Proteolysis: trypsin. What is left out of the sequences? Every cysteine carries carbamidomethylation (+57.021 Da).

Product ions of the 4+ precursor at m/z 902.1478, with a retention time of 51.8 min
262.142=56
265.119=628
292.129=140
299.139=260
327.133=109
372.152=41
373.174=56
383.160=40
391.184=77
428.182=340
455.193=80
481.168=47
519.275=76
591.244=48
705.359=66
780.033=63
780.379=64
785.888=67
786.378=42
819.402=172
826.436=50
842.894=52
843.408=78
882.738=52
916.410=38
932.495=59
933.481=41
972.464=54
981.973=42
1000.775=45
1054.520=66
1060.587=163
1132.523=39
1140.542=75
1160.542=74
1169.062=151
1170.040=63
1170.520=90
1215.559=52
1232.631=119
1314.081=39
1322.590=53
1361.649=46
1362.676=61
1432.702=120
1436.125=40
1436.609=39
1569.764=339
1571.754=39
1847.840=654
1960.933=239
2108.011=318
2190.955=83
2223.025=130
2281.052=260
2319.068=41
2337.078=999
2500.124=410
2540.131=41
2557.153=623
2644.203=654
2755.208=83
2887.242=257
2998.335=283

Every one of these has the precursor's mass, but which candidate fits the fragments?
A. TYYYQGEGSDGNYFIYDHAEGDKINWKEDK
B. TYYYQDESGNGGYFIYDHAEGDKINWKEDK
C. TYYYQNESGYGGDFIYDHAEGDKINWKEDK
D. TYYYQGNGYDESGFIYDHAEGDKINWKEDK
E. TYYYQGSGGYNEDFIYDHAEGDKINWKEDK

It's C: TYYYQNESGYGGDFIYDHAEGDKINWKEDK. Per candidate, the matched b and y ions number 23 for A, 20 for B, 28 for C, 20 for D and 21 for E.

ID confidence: 99%
Explained peaks: 262.142 is y2, 265.119 is b2, 292.129 is internal-YQ, 299.139 is internal-YY-CO, 327.133 is internal-YY, 372.152 is internal-QNE, 373.174 is y3-H2O, 391.184 is y3, 428.182 is b3, 455.193 is internal-YYQ, 519.275 is y4, 591.244 is b4, 705.359 is y5, 819.402 is y6, 842.894 is y14(2+), 932.495 is y7, 972.464 is y16-NH3(2+), 1054.520 is y17(2+), 1060.587 is y8, 1140.542 is y19(2+), 1160.542 is y20-NH3(2+), 1169.062 is y20(2+), 1232.631 is y10, 1314.081 is y23-NH3(2+), 1322.590 is y23(2+), 1361.649 is y11, 1432.702 is y12, 1569.764 is y13, 1847.840 is y15, 1960.933 is y16, 2108.011 is y17, 2223.025 is y18, 2319.068 is y20-H2O, 2337.078 is y20, 2500.124 is y21, 2540.131 is y22-NH3, 2557.153 is y22, 2644.203 is y23, 2755.208 is y24-H2O, 2887.242 is y25, 2998.335 is y26-NH3